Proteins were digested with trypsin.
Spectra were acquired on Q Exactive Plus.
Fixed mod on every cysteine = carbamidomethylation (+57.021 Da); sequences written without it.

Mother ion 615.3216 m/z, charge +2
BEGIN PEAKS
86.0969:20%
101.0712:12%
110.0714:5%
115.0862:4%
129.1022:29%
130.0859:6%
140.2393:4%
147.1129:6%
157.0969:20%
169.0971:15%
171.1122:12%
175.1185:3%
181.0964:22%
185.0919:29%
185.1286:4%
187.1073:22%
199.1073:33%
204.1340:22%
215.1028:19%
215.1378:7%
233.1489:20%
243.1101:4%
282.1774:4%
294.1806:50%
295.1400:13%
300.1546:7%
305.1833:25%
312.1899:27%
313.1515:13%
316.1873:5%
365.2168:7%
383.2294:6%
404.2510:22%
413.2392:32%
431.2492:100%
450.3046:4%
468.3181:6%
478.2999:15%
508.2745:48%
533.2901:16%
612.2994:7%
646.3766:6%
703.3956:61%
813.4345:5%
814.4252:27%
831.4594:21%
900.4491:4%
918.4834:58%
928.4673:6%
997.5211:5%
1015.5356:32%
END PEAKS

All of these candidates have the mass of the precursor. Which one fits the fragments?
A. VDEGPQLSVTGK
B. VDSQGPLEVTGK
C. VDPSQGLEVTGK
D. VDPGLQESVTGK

It's C: VDPSQGLEVTGK. Matched b and y ions: 7 for A, 9 for B, 12 for C and 8 for D.

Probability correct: 0.99
Explained peaks: 147.1129 is y1+; 204.1340 is y2+; 305.1833 is y3+; 404.2510 is y4+; 533.2901 is y5+; 646.3766 is y6+; 703.3956 is y7+; 831.4594 is y8+; 918.4834 is y9+; 1015.5356 is y10+; 508.2745 is y10++; 215.1028 is b2+; 129.1022 is y1-H2O+; 130.0859 is y1-NH3+; 813.4345 is y8-H2O+; 814.4252 is y8-NH3+; 997.5211 is y10-H2O+; 187.1073 is a2+; 157.0969 is int. PS-CO; 171.1122 is int. GL; 185.0919 is int. PS; 295.1400 is int. PSQ-H2O; 300.1546 is int. GLE; 313.1515 is int. PSQ; 612.2994 is int. PSQGLE; 86.0969 is imm L/I; 101.0712 is imm Q